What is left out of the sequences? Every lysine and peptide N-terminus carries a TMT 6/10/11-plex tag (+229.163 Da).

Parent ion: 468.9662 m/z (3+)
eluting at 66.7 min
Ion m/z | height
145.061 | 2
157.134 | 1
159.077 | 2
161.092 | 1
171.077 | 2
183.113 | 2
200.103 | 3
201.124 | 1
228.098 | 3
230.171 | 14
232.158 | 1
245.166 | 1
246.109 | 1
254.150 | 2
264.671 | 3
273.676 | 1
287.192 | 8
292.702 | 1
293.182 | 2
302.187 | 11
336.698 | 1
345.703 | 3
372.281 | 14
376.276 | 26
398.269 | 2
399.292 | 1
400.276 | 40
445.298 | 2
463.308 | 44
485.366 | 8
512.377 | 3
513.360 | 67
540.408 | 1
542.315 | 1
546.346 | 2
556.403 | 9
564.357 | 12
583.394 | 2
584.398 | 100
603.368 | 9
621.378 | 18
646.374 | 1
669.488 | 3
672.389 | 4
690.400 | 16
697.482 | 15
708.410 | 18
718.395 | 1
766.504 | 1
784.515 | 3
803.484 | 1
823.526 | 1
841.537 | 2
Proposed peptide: GIIALSGTSK
Confidence: 99%
Competing matches: nothing close
Calculated monoisotopic mass: 1403.8754 Da | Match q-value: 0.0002 | Species: Drosophila melanogaster | Observed mass: 1403.877 Da | Order taken from the database: none
Explained peaks: int. SG (145.061), int. GT (159.077), int. LS-H2O (183.113), int. LS (201.124), int. SGT-H2O (228.098), intact tag (230.171), y2++ (232.158), int. SGT (246.109), y3-H2O++ (273.676), b1 (287.192), y4-H2O++ (302.187), y5-H2O++ (345.703), a2 (372.281), y1 (376.276), b2 (400.276), y2-H2O (445.298), y2 (463.308), a3 (485.366), b3 (513.360), y3-H2O (546.346), a4 (556.403), y3 (564.357), b4 (584.398), y4-H2O (603.368), y4 (621.378), a5 (669.488), y5-H2O (690.400), b5 (697.482), y5 (708.410), b6-H2O (766.504), b6 (784.515), y6-H2O (803.484), b7-H2O (823.526), b7 (841.537)

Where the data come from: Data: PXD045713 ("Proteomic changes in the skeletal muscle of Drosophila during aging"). organism=Drosophila melanogaster. Conditions of this sample: run type: fraction series; strain: w1118; material: thorax (skeletal muscle), male; mixed conditions: age 1 week and 8 weeks; fraction: 13. Digestion: trypsin. Instrument: Orbitrap Fusion (fragmentation by HCD).